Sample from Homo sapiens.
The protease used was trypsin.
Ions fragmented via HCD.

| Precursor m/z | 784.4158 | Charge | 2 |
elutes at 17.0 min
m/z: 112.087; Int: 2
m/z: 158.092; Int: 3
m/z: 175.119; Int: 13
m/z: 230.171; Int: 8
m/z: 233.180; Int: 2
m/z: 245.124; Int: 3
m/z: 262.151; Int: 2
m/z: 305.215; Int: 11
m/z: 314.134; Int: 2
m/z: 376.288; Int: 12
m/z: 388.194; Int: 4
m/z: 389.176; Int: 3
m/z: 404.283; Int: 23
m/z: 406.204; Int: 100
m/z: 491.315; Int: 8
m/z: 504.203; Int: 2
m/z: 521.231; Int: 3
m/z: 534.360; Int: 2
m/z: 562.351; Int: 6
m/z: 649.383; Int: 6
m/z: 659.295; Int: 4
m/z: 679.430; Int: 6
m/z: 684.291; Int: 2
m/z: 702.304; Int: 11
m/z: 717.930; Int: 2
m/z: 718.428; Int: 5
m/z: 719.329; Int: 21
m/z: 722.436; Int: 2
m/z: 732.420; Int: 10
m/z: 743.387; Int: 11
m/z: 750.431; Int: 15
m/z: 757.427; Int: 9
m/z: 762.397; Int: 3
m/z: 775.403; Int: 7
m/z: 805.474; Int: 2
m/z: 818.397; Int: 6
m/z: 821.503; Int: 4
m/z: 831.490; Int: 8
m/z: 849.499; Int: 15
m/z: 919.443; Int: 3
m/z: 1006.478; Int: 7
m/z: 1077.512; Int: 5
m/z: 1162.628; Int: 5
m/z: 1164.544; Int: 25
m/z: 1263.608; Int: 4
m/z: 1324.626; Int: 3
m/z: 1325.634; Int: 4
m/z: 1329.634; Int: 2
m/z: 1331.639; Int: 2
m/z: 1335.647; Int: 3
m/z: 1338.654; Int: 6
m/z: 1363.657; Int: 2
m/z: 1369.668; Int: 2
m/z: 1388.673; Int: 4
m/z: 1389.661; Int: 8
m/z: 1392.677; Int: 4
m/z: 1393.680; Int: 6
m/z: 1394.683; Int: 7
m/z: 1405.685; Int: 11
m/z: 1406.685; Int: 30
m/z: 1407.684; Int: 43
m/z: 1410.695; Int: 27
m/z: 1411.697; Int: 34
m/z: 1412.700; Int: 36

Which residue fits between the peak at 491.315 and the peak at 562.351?
Measured gap 71.036 versus residue mass 71.037: a match to alanine (A).

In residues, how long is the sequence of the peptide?
Peptide length = 13 residues.

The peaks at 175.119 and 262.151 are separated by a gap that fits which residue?
The separation is 87.032, consistent with serine (S) at residue mass 87.032.

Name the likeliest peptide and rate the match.
(+304.21)-VSASTVPTDGSSR, confident, 99%

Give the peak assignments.
112.087 immonium R-17, 158.092 y1-17, 175.119 y1, 245.124 y2-17, 262.151 y2, 305.215 whole tag, 314.134 int. PTD, 376.288 a1, 388.194 y4-18, 389.176 y4-17, 404.283 b1, 406.204 y4, 491.315 b2, 504.203 y5-17, 521.231 y5, 534.360 a3, 562.351 b3, 649.383 b4, 702.304 y7-17, 719.329 y7, 722.436 a5, 732.420 b5-18, 750.431 b5, 775.403 p-18^2+, 818.397 y8, 821.503 a6, 831.490 b6-18, 849.499 b6, 919.443 y9, 1006.478 y10, 1077.512 y11, 1162.628 b9, 1164.544 y12

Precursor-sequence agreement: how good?
The computed m/z is 784.4160; the error is therefore -0.2 ppm.

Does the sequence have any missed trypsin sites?
None were missed.

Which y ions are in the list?
y1, y2, y4, y5, y7, y8, y9, y10, y11 and y12.

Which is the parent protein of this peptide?
Mitochondrial antiviral-signaling protein (MAVS, Q7Z434), residues 372 to 384.